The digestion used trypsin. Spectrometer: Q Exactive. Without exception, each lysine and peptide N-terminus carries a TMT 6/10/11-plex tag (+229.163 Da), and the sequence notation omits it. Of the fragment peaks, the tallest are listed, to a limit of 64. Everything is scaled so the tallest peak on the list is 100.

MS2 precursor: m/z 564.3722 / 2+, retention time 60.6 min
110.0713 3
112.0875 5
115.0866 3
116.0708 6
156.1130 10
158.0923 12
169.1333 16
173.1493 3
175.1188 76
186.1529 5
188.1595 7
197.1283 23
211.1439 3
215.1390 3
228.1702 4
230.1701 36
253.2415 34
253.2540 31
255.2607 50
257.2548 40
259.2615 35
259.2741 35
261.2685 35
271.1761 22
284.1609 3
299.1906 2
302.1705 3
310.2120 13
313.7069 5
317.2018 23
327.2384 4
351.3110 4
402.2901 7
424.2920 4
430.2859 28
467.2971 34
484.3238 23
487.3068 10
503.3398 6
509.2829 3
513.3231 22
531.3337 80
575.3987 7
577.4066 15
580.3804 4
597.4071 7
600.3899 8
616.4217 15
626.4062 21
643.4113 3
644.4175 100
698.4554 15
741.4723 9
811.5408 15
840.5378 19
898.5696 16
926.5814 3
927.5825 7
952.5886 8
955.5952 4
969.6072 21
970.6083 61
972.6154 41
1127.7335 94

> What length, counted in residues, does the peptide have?
8 residues long.

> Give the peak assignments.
{"y1": 175.1188, "y4": 484.3238, "y5": 597.4071, "b3": 531.3337, "b4": 644.4175, "b5": 741.4723, "b6": 840.5378, "y1-17": 158.0923, "y2-17": 271.1761, "y4-17": 467.2971, "y5-17": 580.3804, "b3-18": 513.3231, "b4-18": 626.4062, "a3": 503.3398, "a4": 616.4217, "p": 1127.7335, "int(LPV)": 310.2120, "Imm-R-17": 112.0875, "intact tag": 230.1701}

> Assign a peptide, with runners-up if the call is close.
TISLPVLR
Reliability: very strong, 99%

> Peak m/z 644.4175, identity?
m/z 644.4175 is b4: the first 4 residues (TISL), charge 1+.

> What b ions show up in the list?
b3, b4, b5 and b6.

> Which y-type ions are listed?
y1, y4 and y5.

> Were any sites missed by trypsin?
None present.